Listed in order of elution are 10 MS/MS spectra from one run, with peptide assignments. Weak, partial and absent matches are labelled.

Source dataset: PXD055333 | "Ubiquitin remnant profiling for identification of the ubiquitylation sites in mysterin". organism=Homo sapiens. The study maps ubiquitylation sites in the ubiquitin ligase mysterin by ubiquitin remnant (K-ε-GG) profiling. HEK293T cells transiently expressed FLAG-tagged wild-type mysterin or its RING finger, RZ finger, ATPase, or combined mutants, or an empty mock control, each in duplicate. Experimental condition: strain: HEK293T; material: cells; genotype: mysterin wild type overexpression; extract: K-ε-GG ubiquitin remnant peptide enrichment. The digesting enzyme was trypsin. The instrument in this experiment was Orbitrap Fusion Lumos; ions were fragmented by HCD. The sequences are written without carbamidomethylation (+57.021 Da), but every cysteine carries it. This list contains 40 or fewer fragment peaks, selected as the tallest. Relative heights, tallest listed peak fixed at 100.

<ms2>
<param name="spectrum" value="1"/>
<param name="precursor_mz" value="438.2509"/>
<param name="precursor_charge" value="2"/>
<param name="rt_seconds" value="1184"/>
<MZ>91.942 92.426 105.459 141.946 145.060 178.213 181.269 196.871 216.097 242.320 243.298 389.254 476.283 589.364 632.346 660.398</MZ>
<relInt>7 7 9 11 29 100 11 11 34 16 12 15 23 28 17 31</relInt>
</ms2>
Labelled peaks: 389.254 (y_2 +K(gg)K), 476.283 (y_3 +S), 589.364 (y_4 +L), 660.398 (y_5 +A), 145.060 (b_2 +SG), 216.097 (b_3 +A)
Suggested sequence: SGAALSK(gg)K
Match confidence: possible
Other contenders: SGAALSKK(gg) - possible
Organism: Homo sapiens | Neutral mass: 874.487 Da

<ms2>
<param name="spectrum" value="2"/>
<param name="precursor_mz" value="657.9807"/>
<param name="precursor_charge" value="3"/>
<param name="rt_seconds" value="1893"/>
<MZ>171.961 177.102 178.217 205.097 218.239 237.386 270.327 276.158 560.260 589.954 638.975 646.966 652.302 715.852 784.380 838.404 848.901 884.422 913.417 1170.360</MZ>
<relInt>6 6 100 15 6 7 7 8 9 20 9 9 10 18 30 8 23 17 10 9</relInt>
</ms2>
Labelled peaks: 276.158 (y_2 +EK), 715.852 (y_11^2+), 884.422 (y_14^2+ +AEH), 589.954 (y_14^3+), 638.975 (y_15^3+ +F), 205.097 (b_2 +GF), 784.380 (b_13^2+), 848.901 (b_14^2+ +E), 913.417 (b_15^2+ +E), 177.102 (a_2), 652.302 (prec-NH3^3+)
Suggested sequence: GFAEHGK(gg)QQQGREEEK
Match confidence: probable
Other contenders: nothing close
Precursor mass error: +0.4 ppm | Cleavages seen: 6 of 15 | Organism: Homo sapiens | Neutral mass: 1970.920 Da | Order taken from the database: A3-H5, G6-E13

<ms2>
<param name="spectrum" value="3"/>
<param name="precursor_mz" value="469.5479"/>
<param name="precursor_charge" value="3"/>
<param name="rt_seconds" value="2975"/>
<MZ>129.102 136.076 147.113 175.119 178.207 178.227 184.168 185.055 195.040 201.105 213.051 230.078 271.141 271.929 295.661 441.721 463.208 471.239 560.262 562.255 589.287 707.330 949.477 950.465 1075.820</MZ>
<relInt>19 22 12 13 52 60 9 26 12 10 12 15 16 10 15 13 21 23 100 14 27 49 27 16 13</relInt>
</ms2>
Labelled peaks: 175.119 (y_1 +R), 463.208 (y_3 +CQ), 560.262 (y_4 +P), 707.330 (y_5 +F), 949.477 (y_6 +K(gg)), 589.287 (y_8^2+ +PM), 230.078 (b_2 +DN), 213.051 (b_2-NH3), 471.239 (PMK(gg) internal)
Suggested sequence: DNPMK(gg)FPCQR
Match confidence: confident
Other contenders: nothing close
Precursor mass error: -0.9 ppm | Cleavages seen: 6 of 9 | Organism: Bos taurus | Neutral mass: 1405.622 Da | Order taken from the database: D1-N2, P3-M4, C8-Q9

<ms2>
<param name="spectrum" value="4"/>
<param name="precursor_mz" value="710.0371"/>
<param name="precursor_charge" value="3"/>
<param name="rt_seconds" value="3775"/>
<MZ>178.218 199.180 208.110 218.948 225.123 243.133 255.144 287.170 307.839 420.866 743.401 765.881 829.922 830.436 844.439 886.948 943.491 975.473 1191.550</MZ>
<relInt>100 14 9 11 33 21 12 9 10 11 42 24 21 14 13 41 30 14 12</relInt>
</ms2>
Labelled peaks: 743.401 (y_6), 844.439 (y_7 +T), 975.473 (y_8 +M), 1191.550 (y_10 +SE), 765.881 (y_12^2+ +PK(gg)), 829.922 (y_13^2+ +K), 886.948 (y_14^2+ +N), 943.491 (y_15^2+ +L), 243.133 (b_2 +(ac)-SL), 225.123 (b_2-H2O)
Suggested sequence: (ac)-SLLNKPK(gg)SEMTPEELQK
Match confidence: likely
Other contenders: (ac)-SLLNK(gg)PKSEMTPEELQK - unlikely
Organism: Homo sapiens | Neutral mass: 2127.089 Da

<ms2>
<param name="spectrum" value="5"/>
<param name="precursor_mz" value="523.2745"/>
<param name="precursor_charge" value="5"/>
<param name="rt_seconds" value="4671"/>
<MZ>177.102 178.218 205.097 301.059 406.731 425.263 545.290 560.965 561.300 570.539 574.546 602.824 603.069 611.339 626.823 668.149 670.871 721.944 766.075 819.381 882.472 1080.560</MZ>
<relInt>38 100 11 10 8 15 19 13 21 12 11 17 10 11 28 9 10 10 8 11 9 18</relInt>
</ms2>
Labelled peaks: 425.263 (y_3 +HLR), 611.339 (y_4 +W), 1080.560 (y_7 +PWW), 560.965 (y_11^3+), 205.097 (b_2 +GF), 819.381 (b_7), 177.102 (a_2), 561.300 (y_11^3+ isotope)
Suggested sequence: GFLKEEDLTEKK(gg)PWWWHLR
Match confidence: possible
Other contenders: GFLKEEDLTEK(gg)KPWWWHLR - unlikely; GFLK(gg)EEDLTEKKPWWWHLR - unlikely
Organism: Homo sapiens | Neutral mass: 2611.336 Da

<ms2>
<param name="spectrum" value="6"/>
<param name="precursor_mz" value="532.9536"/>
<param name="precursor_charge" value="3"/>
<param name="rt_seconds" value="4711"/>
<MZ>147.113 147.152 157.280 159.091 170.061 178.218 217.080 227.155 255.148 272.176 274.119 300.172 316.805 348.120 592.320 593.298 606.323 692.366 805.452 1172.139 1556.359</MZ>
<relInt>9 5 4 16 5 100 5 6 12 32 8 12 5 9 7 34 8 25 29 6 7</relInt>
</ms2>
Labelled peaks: 147.113 (y_1 +K), 593.298 (y_5), 692.366 (y_6 +V), 805.452 (y_7 +L), 300.172 (b_2 +WI), 272.176 (a_2), 606.323 (ISYK(gg) internal), 159.091 (imm. W)
Suggested sequence: WISYK(gg)LVSEMVK
Match confidence: probable
Other contenders: nothing close
Precursor mass error: +0.5 ppm | Cleavages seen: 5 of 11 | Organism: Homo sapiens | Neutral mass: 1595.839 Da | Order taken from the database: W1-I2, S3-K5, S8-V11

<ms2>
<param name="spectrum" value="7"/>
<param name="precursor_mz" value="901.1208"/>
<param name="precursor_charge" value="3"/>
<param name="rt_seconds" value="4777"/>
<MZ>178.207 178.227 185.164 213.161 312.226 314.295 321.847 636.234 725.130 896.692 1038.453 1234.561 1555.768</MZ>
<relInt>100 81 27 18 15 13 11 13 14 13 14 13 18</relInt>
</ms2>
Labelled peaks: 213.161 (b_2 +IV), 312.226 (b_3 +V), 185.164 (a_2)
Suggested sequence: IVVLGDGASGK(gg)TSLTTCFAQETFGK
Match confidence: possible
Other contenders: IVVLGDGASGKTSLTTCFAQETFGK(gg) - unlikely
Neutral mass: 2700.341 Da

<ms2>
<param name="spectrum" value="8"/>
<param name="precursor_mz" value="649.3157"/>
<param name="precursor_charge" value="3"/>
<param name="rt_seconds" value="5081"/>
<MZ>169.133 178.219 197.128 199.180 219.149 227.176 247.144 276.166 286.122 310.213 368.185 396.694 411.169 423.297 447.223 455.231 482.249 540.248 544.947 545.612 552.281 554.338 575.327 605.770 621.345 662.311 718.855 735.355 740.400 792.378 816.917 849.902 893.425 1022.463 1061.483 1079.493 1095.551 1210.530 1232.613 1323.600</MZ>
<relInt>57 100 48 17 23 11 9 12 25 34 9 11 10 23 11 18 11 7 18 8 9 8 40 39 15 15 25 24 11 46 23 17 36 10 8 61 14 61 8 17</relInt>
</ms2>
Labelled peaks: 276.166 (y_2 +TR), 893.425 (b_8), 447.223 (b_8^2+), 1079.493 (b_10 +DA), 540.248 (b_10^2+), 792.378 (b_15^2+), 1061.483 (b_10-H2O), 1323.600 (b_13-NH3)
Suggested sequence: AARDHREGDAGFGRSSTR
Match confidence: possible
Other contenders: nothing close
Neutral mass: 1944.925 Da

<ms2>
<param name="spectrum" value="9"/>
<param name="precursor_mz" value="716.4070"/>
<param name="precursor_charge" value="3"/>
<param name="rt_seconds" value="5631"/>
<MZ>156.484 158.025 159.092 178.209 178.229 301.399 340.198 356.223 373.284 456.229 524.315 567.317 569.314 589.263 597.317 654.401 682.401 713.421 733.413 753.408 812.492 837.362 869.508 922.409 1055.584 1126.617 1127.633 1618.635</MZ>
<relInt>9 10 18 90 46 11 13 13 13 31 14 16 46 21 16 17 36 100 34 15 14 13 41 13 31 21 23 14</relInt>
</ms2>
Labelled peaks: 373.284 (y_3 +LIK), 713.421 (y_6 +PQD), 812.492 (y_7 +V), 869.508 (y_8 +G), 1055.584 (y_9 +W), 1126.617 (y_10 +A), 733.413 (y_12^2+ +PK(gg)), 456.229 (b_4), 569.314 (b_5 +L), 682.401 (b_6 +L), 654.401 (a_6), 340.198 (PK(gg) internal), 567.317 (PQDLI internal), 597.317 (PK(gg)AW internal), 753.408 (PK(gg)AWGV internal), 159.092 (imm. W)
Suggested sequence: LPMNLLPK(gg)AWGVPQDLIK
Match confidence: confident
Other contenders: nothing close
Precursor mass error: +0.9 ppm | Cleavages seen: 9 of 17 | Organism: Homo sapiens | Neutral mass: 2146.199 Da | Order taken from the database: L1-N4, P7-K8, P13-D15, L16-K18

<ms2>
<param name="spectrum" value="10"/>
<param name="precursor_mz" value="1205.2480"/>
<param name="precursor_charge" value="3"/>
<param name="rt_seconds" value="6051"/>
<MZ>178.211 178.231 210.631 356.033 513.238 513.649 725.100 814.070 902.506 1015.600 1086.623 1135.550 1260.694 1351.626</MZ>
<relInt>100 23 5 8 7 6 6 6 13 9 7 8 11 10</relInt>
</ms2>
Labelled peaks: 902.506 (y_8), 1015.600 (y_9 +L), 1086.623 (y_10 +A), 1260.694 (y_12 +SS), 1135.550 (b_10), 1351.626 (b_12 +SE)
Suggested sequence: IPFSACLQAFSEPENVDDFWSSALQAK(gg)SAGVK
Match confidence: possible
Other contenders: nothing close
Neutral mass: 3612.722 Da